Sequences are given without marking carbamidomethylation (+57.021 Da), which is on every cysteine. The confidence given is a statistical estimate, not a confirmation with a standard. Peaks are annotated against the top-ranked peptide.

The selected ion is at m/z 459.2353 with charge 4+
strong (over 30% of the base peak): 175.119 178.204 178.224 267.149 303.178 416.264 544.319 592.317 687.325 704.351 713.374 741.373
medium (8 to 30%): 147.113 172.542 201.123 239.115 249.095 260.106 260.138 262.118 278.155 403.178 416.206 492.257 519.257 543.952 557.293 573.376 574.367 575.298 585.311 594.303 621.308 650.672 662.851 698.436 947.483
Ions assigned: 175.12 is y1, 239.12 is int. TH, 262.12 is int. FN, 267.15 is a2, 303.18 is y2, 403.18 is int. K[+114.0429]C, 416.26 is y3, 544.32 is y4, 662.85 is y9++, 687.33 is y5-NH3, 704.35 is y5, 713.37 is y10++
Top candidate: FFNTHQLK[+114.0429]CQLQR (99%)
Modified residues: a diglycine remnant of ubiquitin on K8
Elemental formula: C80H124N26O22S
Monoisotopic mass: 1832.9104 Da
Matched intensity: 50%
Cleavages seen: 7 of 12
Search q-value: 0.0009
Protein: E3 ubiquitin-protein ligase TRIP12 (TRIP12, Q14669)
Residues: 1260-1272
Species: Homo sapiens
Measured neutral mass: 1832.912 Da

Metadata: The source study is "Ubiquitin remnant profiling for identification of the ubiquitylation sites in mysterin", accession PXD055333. The biological material was derived from Homo sapiens. The sample: strain: HEK293T; material: cells; genotype: mysterin wild type overexpression; extract: K-ε-GG ubiquitin remnant peptide enrichment. Digestion enzyme: trypsin. Mass spectrometer: Orbitrap Fusion Lumos. Fragmentation method: HCD.